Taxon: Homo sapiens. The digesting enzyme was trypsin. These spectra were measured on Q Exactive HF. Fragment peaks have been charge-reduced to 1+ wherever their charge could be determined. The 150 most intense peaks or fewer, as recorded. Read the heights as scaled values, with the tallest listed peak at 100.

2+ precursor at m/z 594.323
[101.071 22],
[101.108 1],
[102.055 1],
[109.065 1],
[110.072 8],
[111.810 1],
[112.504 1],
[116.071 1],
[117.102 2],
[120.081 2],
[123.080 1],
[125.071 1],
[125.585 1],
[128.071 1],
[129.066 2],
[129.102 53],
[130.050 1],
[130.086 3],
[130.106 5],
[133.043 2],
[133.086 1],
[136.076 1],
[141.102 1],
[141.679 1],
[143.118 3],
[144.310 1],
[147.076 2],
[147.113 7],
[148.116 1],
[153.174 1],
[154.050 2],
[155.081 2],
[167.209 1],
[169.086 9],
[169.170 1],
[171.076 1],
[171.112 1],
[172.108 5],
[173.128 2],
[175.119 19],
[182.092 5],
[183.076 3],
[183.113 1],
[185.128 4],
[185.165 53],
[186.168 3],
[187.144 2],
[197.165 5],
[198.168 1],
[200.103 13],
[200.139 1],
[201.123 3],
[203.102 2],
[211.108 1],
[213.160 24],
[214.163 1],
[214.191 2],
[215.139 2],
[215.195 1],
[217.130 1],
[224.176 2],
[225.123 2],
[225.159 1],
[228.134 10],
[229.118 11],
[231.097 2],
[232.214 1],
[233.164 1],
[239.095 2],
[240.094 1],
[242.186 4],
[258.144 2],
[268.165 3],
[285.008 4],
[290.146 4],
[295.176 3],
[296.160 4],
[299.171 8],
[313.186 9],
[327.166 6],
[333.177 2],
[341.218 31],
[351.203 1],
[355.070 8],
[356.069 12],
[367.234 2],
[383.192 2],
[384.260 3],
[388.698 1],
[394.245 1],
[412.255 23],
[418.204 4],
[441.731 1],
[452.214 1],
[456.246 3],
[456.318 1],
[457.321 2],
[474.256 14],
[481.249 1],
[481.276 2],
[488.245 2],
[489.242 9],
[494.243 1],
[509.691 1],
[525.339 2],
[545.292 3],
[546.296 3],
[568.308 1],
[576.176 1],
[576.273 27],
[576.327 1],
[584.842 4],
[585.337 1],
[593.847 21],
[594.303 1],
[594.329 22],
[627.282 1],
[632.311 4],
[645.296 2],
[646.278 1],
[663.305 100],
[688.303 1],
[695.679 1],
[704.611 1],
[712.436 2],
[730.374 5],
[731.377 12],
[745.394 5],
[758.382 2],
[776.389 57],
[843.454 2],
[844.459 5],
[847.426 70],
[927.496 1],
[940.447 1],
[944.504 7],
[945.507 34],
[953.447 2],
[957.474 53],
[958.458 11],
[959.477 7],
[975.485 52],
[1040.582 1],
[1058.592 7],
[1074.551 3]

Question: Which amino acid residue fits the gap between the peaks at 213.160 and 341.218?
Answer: A residue mass of 128.059, that of glutamine (Q), matches the observed gap of 128.058.

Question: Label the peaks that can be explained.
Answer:
y1 +R	175.119
y2 +D	290.146
y3 +Q	418.204
y4 +A	489.242
y5 +S	576.273
y6 +S	663.305
y7 +I	776.389
y7^2+	388.698
y8 +A	847.426
y9 +Q	975.485
y9^2+	488.245
y10 +V	1074.551
b2 +IV	213.160
b3 +Q	341.218
b4 +A	412.255
b5 +I	525.339
y6-H2O	645.296
y6-NH3	646.278
y7-H2O	758.382
y9-H2O	957.474
y9-NH3	958.458
b4-H2O	394.245
a2	185.165
a4	384.260
QA-CO internal	172.108
IS-CO internal	173.128
IS-H2O internal	183.113
AI internal	185.128
QA internal	200.103
VQ-CO internal	200.139
IS internal	201.123
VQ internal	228.134
VQA internal	299.171
QAI internal	313.186
immonium Q	101.071
a2 isotope	186.168
b2 isotope	214.163

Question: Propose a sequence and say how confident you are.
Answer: IVQAISSAQDR
Match confidence: secure
Next best: n/a

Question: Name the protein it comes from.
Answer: Forkhead box protein K1 (FOXK1, P85037), residues 314 to 324.